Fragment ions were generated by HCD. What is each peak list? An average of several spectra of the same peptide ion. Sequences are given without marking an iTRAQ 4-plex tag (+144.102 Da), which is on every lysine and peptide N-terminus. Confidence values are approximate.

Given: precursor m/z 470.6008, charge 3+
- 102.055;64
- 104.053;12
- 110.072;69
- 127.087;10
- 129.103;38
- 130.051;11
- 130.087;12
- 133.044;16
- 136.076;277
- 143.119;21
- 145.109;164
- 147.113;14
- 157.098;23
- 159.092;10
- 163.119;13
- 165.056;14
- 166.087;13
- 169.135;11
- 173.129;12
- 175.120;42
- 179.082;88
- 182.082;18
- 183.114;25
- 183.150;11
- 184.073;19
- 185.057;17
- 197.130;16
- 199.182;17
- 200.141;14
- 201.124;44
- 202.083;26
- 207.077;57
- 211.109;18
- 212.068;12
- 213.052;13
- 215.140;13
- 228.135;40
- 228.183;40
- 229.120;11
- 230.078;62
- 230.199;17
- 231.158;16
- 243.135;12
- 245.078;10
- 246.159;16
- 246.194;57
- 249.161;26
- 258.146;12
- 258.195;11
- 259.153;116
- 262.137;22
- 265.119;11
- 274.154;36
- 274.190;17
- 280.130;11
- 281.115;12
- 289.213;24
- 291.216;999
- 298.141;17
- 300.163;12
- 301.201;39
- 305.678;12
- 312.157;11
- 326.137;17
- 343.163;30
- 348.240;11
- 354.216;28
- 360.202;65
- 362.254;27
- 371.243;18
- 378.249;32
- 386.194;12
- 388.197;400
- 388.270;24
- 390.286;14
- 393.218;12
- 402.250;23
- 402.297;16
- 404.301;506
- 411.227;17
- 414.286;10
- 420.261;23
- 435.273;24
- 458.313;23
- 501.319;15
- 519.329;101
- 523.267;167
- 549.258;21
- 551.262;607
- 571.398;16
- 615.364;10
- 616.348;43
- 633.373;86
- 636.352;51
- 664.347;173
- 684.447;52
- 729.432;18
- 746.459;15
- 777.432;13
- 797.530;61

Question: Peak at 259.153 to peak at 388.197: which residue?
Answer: The distance between the peaks is 129.044, which fits the residue mass of glutamate (E), 129.043.

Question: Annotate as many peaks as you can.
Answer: [(291.216, "y1"), (404.301, "y2"), (519.329, "y3"), (633.373, "y4"), (746.459, "y5"), (259.153, "b1"), (388.197, "b2"), (551.262, "b3"), (664.347, "b4"), (777.432, "b5"), (274.190, "y1-NH3"), (501.319, "y3-H2O"), (615.364, "y4-H2O"), (616.348, "y4-NH3"), (729.432, "y5-NH3"), (231.158, "a1"), (360.202, "a2"), (523.267, "a3"), (636.352, "a4"), (200.141, "int. LN-CO"), (201.124, "int. DI-CO"), (202.083, "int. ND-CO"), (228.135, "int. LN"), (229.120, "int. DI"), (230.078, "int. ND"), (343.163, "int. LND"), (102.055, "immonium E"), (136.076, "immonium Y"), (145.109, "whole tag")]

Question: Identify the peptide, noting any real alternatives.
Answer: NEYILNDIK
Probability correct: 99%
Other possibilities: none

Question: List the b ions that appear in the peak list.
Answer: b1, b2, b3, b4 and b5.

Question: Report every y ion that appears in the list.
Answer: y1, y2, y3, y4 and y5.